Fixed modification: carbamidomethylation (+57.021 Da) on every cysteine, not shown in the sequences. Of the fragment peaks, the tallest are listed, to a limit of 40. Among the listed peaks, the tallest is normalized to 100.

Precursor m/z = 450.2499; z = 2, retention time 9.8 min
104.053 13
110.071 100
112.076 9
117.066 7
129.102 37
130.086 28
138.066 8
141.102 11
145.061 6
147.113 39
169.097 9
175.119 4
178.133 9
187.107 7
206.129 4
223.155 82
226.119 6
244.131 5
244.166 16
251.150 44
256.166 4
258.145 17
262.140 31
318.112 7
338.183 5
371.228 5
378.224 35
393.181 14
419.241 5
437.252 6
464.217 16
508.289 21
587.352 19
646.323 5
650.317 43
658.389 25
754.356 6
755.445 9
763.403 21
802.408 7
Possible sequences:
- GSPAANVGVK, probability 0.90
Modified residues: none
Precursor error: -2.2 ppm
Intensity explained: 28%
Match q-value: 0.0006
Source protein: Transthyretin (TTR, O46375)
Organism: Bos taurus
Order not fixed by the main ion series: G1-S2, A5-V9
Assigned peaks:
- y1, 147.113
- y6, 587.352
- y7, 658.389
- y8, 755.445
- y8(2+), 378.224
- b2, 145.061
- y1-18, 129.102
- y1-17, 130.086
- a2, 117.066
- internal-VGV, 256.166
Probable second peptide in the scan: HISVAMDK/2 at m/z 450.73, with b2 251.150, y2 262.140, b3 338.183, y3 393.181, b4 437.252, y4 464.217, b5 508.289, y6 650.317, b7 754.356, y7 763.403

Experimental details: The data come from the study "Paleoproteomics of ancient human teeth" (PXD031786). Taxon: Homo sapiens. Sample conditions: material: ancient tooth. Proteins were proteolysed with trypsin. Instrument of acquisition: Orbitrap Exploris 480.